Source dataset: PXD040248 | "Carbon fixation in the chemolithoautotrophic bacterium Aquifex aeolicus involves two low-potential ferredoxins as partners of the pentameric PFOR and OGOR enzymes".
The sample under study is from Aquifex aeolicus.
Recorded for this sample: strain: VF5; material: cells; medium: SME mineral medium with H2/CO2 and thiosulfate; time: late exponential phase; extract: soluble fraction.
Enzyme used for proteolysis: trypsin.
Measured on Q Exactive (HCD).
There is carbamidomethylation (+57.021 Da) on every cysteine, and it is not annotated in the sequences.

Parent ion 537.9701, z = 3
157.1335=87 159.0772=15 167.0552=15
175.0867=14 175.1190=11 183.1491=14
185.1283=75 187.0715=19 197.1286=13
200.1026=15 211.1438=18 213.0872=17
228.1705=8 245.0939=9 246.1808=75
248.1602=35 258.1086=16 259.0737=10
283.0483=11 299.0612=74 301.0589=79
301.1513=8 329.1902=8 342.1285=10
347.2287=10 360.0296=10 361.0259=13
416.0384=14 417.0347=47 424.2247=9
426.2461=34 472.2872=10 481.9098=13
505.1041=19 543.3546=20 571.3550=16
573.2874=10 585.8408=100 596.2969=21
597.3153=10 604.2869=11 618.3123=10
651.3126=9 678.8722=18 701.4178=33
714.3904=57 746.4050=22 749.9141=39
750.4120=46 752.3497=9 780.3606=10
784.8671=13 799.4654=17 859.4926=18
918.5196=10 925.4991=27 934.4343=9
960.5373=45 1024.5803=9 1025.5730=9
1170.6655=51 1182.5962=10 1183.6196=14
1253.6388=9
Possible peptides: {"IAAGEPLTIKQEDVK": "99%"}
Theoretical neutral mass: 1610.8879 Da
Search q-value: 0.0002
Protein: Pyruvate carboxylase n-terminal domain (pycB, O67483)
Taxon: Aquifex aeolicus
Residues the ladder does not order: G4-E5, P6-L7, Q11-D13, V14-K15
Annotation:
157.1335 → a(2)
159.0772 → internal GE-CO
183.1491 → internal PL-CO
185.1283 → b(2)
187.0715 → internal GE
200.1026 → internal AAG
211.1438 → internal PL
228.1705 → a(3)
246.1808 → y(2)
258.1086 → internal QE
424.2247 → b(5)-H2O
585.8408 → y(10)++
618.3123 → y(5)
678.8722 → y(12)++
714.3904 → y(13)++
746.4050 → y(6)
749.9141 → y(14)++
750.4120 → y(14)++ iso1
859.4926 → y(7)
960.5373 → y(8)
1170.6655 → y(10)